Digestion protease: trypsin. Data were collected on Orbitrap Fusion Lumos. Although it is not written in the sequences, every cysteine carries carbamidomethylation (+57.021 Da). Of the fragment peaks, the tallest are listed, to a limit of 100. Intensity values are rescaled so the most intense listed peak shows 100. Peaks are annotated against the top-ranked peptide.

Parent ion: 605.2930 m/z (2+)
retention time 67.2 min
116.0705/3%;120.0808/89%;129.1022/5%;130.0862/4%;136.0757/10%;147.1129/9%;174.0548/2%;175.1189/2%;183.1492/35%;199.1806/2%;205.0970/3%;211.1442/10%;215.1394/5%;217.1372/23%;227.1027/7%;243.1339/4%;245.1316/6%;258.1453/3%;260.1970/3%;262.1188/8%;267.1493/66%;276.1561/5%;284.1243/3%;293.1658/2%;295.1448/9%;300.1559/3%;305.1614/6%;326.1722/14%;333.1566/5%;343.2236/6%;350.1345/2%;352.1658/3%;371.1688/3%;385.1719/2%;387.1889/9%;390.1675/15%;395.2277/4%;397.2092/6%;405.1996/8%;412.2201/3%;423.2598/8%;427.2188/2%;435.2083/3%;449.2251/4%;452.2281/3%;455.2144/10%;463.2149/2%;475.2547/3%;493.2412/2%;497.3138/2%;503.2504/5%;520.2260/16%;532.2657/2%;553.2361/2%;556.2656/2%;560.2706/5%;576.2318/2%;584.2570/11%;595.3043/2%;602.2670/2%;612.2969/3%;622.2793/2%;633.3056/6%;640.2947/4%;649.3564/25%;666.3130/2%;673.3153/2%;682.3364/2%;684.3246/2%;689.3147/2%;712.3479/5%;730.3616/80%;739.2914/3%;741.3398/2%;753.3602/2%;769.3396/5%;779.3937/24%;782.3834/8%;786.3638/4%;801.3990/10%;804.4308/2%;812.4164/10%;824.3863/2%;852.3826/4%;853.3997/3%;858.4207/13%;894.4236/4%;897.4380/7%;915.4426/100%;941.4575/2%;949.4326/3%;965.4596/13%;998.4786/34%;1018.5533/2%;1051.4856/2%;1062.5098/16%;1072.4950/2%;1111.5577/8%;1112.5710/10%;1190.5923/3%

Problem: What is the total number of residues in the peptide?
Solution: Its length is 11 residues.

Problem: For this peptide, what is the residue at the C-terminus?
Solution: Lysine, written K.

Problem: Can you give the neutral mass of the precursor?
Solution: From (m/z − 1.00728) × 2 we get 1208.571 Da.

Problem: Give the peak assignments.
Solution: y1+ +K 147.1129; y3+ +FT 395.2277; y5+ +AE 595.3043; y6+ +S 682.3364; y7+ +P 779.3937; y8+ +D 894.4236; y9+ +A 965.4596; b2+ +ML 245.1316; y1-H2O+ 129.1022; y1-NH3+ 130.0862; y6-NH3++ 333.1566; a2+ 217.1372; imm F 120.0808

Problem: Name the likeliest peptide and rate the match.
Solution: MLADPSAEFTK
Est. probability: 99%

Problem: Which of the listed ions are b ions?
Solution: b2.

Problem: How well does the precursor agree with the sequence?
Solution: m/z (calc) = 605.2946; error = -2.7 ppm.

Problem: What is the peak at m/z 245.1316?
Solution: The peak at m/z 245.1316 comes from b2+, that is, the first 2 residues (ML), charge 1+.